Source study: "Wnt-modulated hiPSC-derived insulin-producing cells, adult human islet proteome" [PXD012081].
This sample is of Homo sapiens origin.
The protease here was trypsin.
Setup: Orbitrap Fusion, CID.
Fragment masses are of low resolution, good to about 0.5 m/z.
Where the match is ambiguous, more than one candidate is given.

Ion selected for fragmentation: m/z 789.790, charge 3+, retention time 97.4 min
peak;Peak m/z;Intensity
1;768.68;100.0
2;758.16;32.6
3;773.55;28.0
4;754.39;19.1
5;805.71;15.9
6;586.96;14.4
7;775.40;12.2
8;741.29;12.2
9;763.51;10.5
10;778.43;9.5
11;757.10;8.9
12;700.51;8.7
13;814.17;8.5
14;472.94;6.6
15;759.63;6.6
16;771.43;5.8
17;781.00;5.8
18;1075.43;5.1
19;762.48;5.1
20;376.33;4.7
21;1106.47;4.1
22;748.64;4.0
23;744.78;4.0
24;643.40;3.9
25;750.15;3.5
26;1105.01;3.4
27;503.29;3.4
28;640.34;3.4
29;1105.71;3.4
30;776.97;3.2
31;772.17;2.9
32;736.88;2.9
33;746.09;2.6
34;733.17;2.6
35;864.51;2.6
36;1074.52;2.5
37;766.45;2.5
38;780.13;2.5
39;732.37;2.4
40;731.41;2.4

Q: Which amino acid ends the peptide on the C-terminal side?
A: It is lysine (K).

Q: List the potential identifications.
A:
- (tmt)-NK(tmt)QDLDINNITTYK(tmt): 99%

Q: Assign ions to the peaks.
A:
mz,ion
376.33,y(1)
640.34,y(3)
741.29,y(4)
472.94,b(4)(2+)
586.96,b(6)(2+)
643.40,b(7)(2+)
700.51,b(8)(2+)
814.17,b(10)(2+)
864.51,b(11)(2+)

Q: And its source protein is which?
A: Calbindin (CALB1, P05937), residues 222 to 235.

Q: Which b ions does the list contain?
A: b4, b6, b7, b8, b10 and b11.

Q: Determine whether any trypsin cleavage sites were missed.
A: Uncut after K2; total 1.

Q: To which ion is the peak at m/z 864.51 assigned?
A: m/z 864.51 is b(11)(2+): the first 11 residues (NKQDLDINNIT), charge 2+.